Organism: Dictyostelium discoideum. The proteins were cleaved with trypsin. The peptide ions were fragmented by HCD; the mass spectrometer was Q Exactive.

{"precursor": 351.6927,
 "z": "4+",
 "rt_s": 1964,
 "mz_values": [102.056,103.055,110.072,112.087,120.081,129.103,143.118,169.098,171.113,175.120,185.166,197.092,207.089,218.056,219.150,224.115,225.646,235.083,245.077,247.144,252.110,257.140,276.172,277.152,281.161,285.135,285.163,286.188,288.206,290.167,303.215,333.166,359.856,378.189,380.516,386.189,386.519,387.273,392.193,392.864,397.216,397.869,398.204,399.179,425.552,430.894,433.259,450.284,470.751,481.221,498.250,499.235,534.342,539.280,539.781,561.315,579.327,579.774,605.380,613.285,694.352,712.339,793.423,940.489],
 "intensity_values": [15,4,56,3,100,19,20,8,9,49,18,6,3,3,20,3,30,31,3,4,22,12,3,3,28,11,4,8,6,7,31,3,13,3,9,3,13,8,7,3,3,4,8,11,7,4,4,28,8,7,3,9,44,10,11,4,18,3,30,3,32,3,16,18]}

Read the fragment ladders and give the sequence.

The precursor has m/z 351.6927 and charge 4+, which gives a neutral mass of 1402.742 Da.

Starting from water plus a proton (19.018), the y series reads from the C-terminus:
y1 175.120: +156.102 = R
y2 303.215: +128.095 = K
y3 450.284: +147.069 = F
y4 579.327: +129.043 = E
y5 694.352: +115.025 = D
y6 793.423: +99.071 = V
y7 940.489: +147.066 = F
From the last y ion to the whole peptide (MH+): 463.26 = residues left unassigned

These singly charged ions give only part of the sequence: [463.26]FVDEFKR.

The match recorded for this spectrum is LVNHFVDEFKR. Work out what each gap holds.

463.26 Da is LVNH, whose residues add up to 463.254.
The whole peptide comes to 1402.736 Da, against 1402.742 measured.

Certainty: 0.99
Peak labels: 102.056 (immonium E) | 110.072 (immonium H) | 112.087 (immonium R-NH3) | 120.081 (immonium F) | 175.120 (y1) | 185.166 (a2) | 219.150 (internal FV-CO) | 224.115 (internal NH-CO) | 225.646 (y3^2+) | 245.077 (internal DE) | 247.144 (internal FV) | 252.110 (internal NH) | 257.140 (internal HF-CO) | 276.172 (internal FK) | 281.161 (y4-H2O^2+) | 285.135 (internal HF) | 286.188 (y2-NH3) | 290.167 (y4^2+) | 303.215 (y2) | 359.856 (y8^3+) | 397.216 (y6^2+) | 397.869 (y9^3+) | 399.179 (internal NHF) | 430.894 (y10^3+) | 433.259 (y3-NH3) | 450.284 (y3) | 470.751 (y7^2+) | 498.250 (internal VNHF) | 499.235 (internal HFVD) | 539.280 (y8^2+) | 539.781 (y8^2+ M+1) | 561.315 (y4-H2O) | 579.327 (y4) | 694.352 (y5) | 793.423 (y6) | 940.489 (y7)